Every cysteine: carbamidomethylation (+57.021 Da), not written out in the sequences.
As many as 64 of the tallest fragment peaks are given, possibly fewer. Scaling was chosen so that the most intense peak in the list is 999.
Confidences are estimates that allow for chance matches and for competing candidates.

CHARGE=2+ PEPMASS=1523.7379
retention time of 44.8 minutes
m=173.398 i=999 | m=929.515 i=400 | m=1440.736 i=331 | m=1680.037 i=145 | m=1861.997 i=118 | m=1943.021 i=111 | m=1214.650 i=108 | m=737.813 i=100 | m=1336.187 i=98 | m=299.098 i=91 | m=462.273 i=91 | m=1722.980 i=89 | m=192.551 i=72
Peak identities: 462.273 y4+ | 929.515 y8+ | 1214.650 y11+ | 1440.736 y13+
Putative peptide: ANVEYTGAEAVDLLCPEGLDPQLEAPFK
Match confidence: weak
Runners-up: n/a

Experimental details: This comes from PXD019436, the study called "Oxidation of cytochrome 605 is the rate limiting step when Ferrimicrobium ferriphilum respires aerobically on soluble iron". Source organism: Ferrimicrobium acidiphilum DSM 19497. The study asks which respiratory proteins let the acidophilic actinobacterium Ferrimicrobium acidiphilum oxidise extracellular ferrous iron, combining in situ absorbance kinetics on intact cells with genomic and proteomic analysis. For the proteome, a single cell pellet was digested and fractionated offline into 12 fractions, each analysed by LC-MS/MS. Conditions of this sample: run type: fraction series; strain: DSM 19497; material: cells; fraction: basic reverse phase fraction 09. Proteolytic enzyme: trypsin. Run on Orbitrap Fusion, fragmented with HCD.